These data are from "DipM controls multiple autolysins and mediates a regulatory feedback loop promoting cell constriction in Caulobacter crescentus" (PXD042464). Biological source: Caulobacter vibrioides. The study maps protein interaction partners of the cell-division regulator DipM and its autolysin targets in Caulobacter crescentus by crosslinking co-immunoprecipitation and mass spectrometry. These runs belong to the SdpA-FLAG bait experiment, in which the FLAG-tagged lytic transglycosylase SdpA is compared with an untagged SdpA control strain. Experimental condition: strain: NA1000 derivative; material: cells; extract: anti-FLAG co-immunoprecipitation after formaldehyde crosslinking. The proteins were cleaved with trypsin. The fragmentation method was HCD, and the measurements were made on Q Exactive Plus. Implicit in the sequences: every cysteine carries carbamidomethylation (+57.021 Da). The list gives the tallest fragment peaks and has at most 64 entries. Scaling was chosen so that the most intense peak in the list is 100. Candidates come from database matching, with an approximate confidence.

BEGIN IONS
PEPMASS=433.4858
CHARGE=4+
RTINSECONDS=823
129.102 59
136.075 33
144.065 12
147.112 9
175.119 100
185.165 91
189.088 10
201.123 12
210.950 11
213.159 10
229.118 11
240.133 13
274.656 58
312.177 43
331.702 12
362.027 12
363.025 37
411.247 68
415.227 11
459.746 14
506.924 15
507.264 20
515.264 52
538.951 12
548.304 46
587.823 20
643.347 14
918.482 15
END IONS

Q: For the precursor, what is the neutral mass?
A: 1729.914 Da. Working: subtract the proton mass 1.00728 from the m/z, then multiply by 4.

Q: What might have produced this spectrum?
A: VLDTQKQAGELHVHR, probable

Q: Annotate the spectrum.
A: 175.119: y1, 312.177: y2, 411.247: y3, 548.304: y4, 274.656: y4²⁺, 918.482: y8, 459.746: y8²⁺, 587.823: y10²⁺, 506.924: y13³⁺, 213.159: b2, 415.227: y7-H2O²⁺, 515.264: y9-NH3²⁺, 643.347: y11-NH3²⁺, 185.165: a2, 201.123: LD-CO internal, 229.118: LD internal

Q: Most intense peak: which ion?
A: The peak at m/z 175.119 comes from y1, that is, the last residue (R), charge 1+.